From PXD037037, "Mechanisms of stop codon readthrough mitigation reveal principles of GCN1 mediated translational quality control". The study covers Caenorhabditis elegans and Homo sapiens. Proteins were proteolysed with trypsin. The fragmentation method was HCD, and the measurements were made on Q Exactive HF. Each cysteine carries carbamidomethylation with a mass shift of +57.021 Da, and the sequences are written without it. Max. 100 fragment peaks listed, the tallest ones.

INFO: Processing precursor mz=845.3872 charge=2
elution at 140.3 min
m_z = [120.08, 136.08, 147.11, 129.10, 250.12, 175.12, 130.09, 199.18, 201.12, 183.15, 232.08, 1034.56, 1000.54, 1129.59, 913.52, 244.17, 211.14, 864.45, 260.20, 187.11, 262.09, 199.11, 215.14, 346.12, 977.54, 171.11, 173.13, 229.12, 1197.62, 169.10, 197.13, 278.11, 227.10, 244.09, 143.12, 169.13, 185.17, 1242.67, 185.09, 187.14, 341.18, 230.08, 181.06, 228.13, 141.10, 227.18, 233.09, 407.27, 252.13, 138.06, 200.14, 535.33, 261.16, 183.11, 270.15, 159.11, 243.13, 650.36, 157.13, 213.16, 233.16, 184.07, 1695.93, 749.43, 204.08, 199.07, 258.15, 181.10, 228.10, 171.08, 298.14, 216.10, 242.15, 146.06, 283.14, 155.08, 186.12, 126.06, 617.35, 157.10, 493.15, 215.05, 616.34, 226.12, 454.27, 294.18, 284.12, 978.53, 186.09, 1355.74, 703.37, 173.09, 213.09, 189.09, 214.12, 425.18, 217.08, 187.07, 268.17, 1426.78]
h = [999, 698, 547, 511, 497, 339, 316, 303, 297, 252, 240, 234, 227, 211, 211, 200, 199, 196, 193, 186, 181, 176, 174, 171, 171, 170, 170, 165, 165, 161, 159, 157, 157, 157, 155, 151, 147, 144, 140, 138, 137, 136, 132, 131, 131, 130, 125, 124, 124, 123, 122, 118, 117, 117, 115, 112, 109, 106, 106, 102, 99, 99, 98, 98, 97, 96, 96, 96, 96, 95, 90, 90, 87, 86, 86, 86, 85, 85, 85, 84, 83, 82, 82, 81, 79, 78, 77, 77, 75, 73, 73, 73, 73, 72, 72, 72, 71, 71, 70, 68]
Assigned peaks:
y1 +K 147.11
y2 +L 260.20
y3 +F 407.27
y4 +Q 535.33
y5 +D 650.36
y6 +V 749.43
y7 +D 864.45
y8 +I 977.54
y9 +G 1034.56
y10 +Y 1197.62
b2 +AC 232.08
b3 +N 346.12
b4 +M(ox) 493.15
y1-H2O 129.10
y1-NH3 130.09
a2 204.08
imm(F) 120.08
imm(Y) 136.08
Proposed peptides: {"ACNM(ox)YGIDVDQFLK": 0.99}
Calculated mass: 1688.7538 Da
Protein: Myosin-1 (myo-1, P02567)
Observed mass: 1688.760 Da
Likely also present: NYFNDNAPTAALLESPIAEEARK, 3+, precursor 845.43. Ions: b2 278.11, b3 425.18, y6 703.37, y8 913.52, y10 1129.59, y11 1242.67, y16 1695.93